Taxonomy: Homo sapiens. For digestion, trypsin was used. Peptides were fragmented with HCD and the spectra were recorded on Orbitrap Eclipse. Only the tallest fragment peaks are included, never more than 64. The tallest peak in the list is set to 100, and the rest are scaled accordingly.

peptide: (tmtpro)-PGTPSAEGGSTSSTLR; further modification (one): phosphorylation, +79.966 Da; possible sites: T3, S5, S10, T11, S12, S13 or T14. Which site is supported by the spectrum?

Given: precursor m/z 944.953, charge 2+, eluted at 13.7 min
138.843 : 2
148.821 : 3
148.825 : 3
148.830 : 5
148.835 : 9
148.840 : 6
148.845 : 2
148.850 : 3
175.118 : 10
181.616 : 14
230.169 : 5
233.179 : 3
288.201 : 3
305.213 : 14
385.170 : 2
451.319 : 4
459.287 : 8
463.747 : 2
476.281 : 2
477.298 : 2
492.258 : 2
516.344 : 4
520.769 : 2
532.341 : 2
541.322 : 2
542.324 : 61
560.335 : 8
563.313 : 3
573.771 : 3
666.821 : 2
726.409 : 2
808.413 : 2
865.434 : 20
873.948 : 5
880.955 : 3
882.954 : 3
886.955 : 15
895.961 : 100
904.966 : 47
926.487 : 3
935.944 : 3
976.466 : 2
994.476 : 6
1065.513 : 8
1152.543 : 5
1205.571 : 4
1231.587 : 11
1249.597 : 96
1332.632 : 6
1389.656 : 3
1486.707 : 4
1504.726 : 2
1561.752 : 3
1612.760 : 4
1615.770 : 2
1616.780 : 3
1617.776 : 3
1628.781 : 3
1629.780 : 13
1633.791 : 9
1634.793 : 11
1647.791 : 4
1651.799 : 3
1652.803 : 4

The position is T3, as in (tmtpro)-PGT(ph)PSAEGGSTSSTLR. Checked against y_12 at 1152.543 and y_13 at 1249.597: T3 fits, no fit for S5. y_9 at 865.434, y_11 at 1065.513 and y_13 at 1249.597 can be explained by T3 but not by S10. Judged by y_9 at 865.434, y_11 at 1065.513 and y_13 at 1249.597, the fit is to T3 and not to T11.

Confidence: 99%
Labelled peaks:
175.118,y_1
288.201,y_2
305.213,cleaved tag
385.170,int(PSAE)
459.287,b_2
476.281,y_4
542.324,b_3-H3PO4
563.313,y_5
666.821,y_14-H3PO4^2
726.409,b_5-H3PO4
808.413,y_8
865.434,y_9
895.961,parent-H3PO4^2
926.487,b_7-H3PO4
935.944,parent-H2O^2
976.466,y_10-H2O
994.476,y_10
1065.513,y_11
1152.543,y_12
1231.587,y_13-H2O
1249.597,y_13
1332.632,y_14-H3PO4
1389.656,y_15-H3PO4